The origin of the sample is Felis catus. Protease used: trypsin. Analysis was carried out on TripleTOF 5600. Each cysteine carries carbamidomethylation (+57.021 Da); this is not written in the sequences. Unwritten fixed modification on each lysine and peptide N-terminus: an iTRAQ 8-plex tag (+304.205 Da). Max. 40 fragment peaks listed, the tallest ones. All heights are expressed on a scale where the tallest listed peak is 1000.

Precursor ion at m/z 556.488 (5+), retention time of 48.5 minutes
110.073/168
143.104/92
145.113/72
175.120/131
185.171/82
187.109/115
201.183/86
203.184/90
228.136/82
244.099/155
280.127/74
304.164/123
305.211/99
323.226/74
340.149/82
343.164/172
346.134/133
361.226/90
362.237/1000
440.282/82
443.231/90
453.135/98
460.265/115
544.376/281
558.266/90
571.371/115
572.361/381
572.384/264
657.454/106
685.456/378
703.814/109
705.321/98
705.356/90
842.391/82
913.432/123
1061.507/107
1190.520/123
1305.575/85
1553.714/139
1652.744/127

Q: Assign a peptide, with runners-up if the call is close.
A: GPLLVQDVVFTDEMAHFDRER
Reliability: confident
Not ruled out: none close

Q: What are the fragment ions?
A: immonium H at 110.073; y1 at 175.120; internal VQ at 228.136; y2 at 304.164; internal VQD at 343.164; b1 at 362.237; y3-NH3 at 443.231; y3 at 460.265; a3 at 544.376; y4-NH3 at 558.266; b3 at 572.361; b4 at 685.456; y11 2+ at 703.814; y5-NH3 at 705.321; y6-NH3 at 842.391; y7-NH3 at 913.432; y8 at 1061.507; y9 at 1190.520; y10 at 1305.575; y13 at 1652.744

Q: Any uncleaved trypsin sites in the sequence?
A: No cut occurred after R19, so the count is 1.

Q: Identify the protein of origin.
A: Catalase (CAT, P00432, Bos taurus), residues 48 to 68; number of other genes with the same peptide: 1.

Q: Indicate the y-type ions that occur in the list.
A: y1, y2, y3, y8, y9, y10, y11 and y13.